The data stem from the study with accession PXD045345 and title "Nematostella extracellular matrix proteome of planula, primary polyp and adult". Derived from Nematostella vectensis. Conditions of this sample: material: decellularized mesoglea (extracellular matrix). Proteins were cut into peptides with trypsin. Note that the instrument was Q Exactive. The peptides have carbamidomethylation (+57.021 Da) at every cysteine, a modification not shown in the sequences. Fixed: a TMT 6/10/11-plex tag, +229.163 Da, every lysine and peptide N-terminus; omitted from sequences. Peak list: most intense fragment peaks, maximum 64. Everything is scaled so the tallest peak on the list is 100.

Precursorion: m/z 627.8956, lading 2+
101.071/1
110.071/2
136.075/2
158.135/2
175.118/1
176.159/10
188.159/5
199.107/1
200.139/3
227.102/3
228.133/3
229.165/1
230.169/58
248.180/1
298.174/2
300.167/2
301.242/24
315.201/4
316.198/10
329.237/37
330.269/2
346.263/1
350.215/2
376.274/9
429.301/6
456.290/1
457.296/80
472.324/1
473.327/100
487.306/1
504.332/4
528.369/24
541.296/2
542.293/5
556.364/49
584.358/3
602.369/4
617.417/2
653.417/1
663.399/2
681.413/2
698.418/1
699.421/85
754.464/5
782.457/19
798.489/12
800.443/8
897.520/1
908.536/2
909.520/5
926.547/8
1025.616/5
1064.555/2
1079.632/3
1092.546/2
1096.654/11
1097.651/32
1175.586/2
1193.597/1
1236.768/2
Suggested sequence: VQVPEPK
Reliability: 0.99
Formula: C52[13C]8H101N11[15N]2O15; Precursor error: +1.4 ppm; Intensity explained: 80%; Bonds covered: 6 of 6; Source protein: Calponin-homology (CH) domain-containing protein (NEMVEDRAFT_v1g120663, A7SJI6); Measured neutral mass: 1253.777 Da; Order not shown by the fragments: none
Fragment ions: 101.071 = Imm-Q, 199.107 = internal-PE-CO, 200.139 = internal-QV-CO, 227.102 = internal-PE, 228.133 = internal-QV, 230.169 = tag ion, 301.242 = a1+, 329.237 = b1+, 350.215 = y4++, 376.274 = y1+, 429.301 = a2+, 457.296 = b2+, 473.327 = y2+, 528.369 = a3+, 556.364 = b3+, 584.358 = y3-H2O+, 602.369 = y3+, 653.417 = b4+, 681.413 = y4-H2O+, 699.421 = y4+, 754.464 = a5+, 782.457 = b5+, 798.489 = y5+, 908.536 = y6-H2O+, 909.520 = y6-NH3+, 926.547 = y6+